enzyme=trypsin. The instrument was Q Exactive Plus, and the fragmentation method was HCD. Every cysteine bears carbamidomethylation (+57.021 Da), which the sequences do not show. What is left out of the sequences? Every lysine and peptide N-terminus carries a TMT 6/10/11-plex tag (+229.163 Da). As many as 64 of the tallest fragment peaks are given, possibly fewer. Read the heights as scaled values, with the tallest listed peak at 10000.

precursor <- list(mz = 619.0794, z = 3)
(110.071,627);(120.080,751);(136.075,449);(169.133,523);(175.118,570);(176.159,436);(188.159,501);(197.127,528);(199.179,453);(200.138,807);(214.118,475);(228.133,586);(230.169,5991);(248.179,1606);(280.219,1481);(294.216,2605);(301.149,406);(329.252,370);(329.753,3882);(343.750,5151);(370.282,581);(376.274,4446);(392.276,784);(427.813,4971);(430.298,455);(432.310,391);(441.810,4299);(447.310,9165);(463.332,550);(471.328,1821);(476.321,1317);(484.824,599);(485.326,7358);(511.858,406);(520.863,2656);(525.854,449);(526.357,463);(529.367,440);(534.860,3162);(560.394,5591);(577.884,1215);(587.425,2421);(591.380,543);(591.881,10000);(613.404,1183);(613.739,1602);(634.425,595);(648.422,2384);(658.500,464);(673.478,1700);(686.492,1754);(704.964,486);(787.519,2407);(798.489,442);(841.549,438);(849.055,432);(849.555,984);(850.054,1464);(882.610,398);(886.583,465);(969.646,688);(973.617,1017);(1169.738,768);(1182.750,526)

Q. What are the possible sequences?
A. KVPVSVNLLAK
ID confidence: 0.99

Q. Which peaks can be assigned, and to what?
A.
b7++	591.88
y2	447.31
b5++	485.33
intact tag	230.17
y3	560.39
b2++	343.75
y1	376.27
b4++	441.81
b6++	534.86
b1++	294.22
b1	587.43
y5	787.52
b8++	648.42
b2	686.49
y4	673.48
parent-NH3+++ isotope	613.74
b5-H2O++	476.32
parent-NH3+++	613.40
y7	973.62
internal NL-CO	200.14
b3++	392.28
y9	1169.74
b5	969.65
internal NL	228.13
internal VP	197.13
b7	1182.75
internal VP-CO	169.13
b9++	704.96
internal VN	214.12
y6	886.58
a2	658.50
b6-H2O++ isotope	526.36
b6-H2O++	525.85
internal SVN	301.15
b4	882.61